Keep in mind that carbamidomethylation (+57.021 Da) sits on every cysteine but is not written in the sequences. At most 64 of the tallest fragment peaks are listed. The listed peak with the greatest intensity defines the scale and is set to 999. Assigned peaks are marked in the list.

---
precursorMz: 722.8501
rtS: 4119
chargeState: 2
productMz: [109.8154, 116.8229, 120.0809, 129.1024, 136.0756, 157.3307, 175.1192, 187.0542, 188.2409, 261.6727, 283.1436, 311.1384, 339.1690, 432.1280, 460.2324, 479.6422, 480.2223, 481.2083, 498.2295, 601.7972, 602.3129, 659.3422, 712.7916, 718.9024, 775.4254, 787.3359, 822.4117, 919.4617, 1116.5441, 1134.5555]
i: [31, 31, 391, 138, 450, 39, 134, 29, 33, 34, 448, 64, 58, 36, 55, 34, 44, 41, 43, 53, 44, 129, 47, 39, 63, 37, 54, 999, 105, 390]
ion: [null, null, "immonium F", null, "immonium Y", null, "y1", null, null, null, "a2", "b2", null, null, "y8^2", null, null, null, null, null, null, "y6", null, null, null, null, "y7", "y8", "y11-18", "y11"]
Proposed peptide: FYGGTPYGGQIER
How sure: fairly confident, 85%
Modified residues: none | Formula: C66H93N17O20 | Monoisotopic mass: 1443.6783 Da | Mass error: +5.1 ppm | Explained intensity: 79% | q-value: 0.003 | Source protein: Nucleolar RNA helicase 2 (Ddx21, Q9JIK5) | Measured neutral mass: 1443.686 Da | Cleavage: one end was not made by the enzyme

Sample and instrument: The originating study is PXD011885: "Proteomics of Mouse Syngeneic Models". The sample was taken from Mus musculus. Recorded for this sample: strain: 4T1; tumor type: breast cancer; extract: membrane-enriched fraction. The enzyme used for digestion was trypsin. Spectra were recorded on Q Exactive using HCD fragmentation.